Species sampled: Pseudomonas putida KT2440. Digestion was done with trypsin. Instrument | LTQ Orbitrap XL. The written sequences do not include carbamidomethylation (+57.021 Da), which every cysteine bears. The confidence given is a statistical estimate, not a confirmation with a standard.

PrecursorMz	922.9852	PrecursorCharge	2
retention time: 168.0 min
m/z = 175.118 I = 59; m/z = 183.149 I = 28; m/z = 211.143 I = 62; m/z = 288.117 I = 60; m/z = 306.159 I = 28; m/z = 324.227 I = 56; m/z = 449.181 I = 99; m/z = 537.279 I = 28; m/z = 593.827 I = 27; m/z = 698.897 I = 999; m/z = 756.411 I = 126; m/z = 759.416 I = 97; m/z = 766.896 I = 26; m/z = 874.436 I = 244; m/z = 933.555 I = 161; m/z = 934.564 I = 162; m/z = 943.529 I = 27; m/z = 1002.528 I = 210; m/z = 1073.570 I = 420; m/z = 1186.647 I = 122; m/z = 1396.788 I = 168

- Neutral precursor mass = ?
  Taking the proton mass 1.00728 off the m/z and then multiplying by 2 gives 1843.956 Da.

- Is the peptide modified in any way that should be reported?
  No modifications to list.

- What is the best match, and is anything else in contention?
  FWDPLLAKDTNGALQR 99%

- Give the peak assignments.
  175.118 (y1) | 183.149 (internal-PL-CO) | 211.143 (internal-PL) | 306.159 (a2) | 324.227 (internal-PLL) | 449.181 (b3) | 537.279 (y10++) | 593.827 (y11++) | 698.897 (y13++) | 756.411 (y14++) | 759.416 (y7) | 874.436 (y8) | 1002.528 (y9) | 1073.570 (y10) | 1186.647 (y11) | 1396.788 (y13)

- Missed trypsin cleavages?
  After K8; 1 in total.